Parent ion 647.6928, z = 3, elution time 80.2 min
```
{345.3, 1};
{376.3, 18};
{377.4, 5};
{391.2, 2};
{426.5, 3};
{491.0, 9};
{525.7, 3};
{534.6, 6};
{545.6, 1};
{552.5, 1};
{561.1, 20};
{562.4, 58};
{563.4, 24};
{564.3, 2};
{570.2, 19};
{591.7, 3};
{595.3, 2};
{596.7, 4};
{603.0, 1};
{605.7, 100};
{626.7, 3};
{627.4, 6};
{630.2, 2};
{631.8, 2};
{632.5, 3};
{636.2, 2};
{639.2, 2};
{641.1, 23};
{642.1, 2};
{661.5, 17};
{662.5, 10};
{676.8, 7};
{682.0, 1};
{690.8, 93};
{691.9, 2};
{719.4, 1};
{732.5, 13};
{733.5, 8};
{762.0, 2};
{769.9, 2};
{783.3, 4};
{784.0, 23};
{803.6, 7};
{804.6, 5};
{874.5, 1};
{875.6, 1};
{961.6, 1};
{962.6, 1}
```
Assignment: [+229.1629]-DLHGQAESAAAVWK[+229.1629], confident, 99%
Mods: a TMT 6/10/11-plex tag on the N-terminus and a TMT 6/10/11-plex tag on K14; Molecular formula: C81[13C]8H139N21[15N]2O25; Mass error: +2.3 ppm; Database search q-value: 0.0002; Protein: E3 ubiquitin-protein ligase RNF187 (RNF187, Q5TA31)
Fragment annotation: 376.3 -> y1 | 377.4 -> y1 M+1 | 426.5 -> b6²⁺ | 491.0 -> b7²⁺ | 561.1 -> b9-H2O²⁺ | 562.4 -> y2 | 563.4 -> y2 M+1 | 570.2 -> b9²⁺ | 605.7 -> b10²⁺ | 641.1 -> b11²⁺ | 661.5 -> y3 | 690.8 -> b12²⁺ | 732.5 -> y4 | 783.3 -> b13²⁺ | 803.6 -> y5 | 961.6 -> y7

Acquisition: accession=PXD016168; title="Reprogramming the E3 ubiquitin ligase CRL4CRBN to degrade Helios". The sample originates from Homo sapiens. Recorded for this sample: run type: fraction series; strain: Jurkat; material: cells; health: T-cell acute lymphoblastic leukemia cell line; time: 4 hours; tmt channels: vehicle (DMSO) x3, ALV1 1 µM, ALV2 1 µM; fraction: 20. enzyme=trypsin. Fragmentation: CID; instrument: Orbitrap Fusion Lumos. Low-resolution MS/MS; allow 0.5 m/z on fragment masses.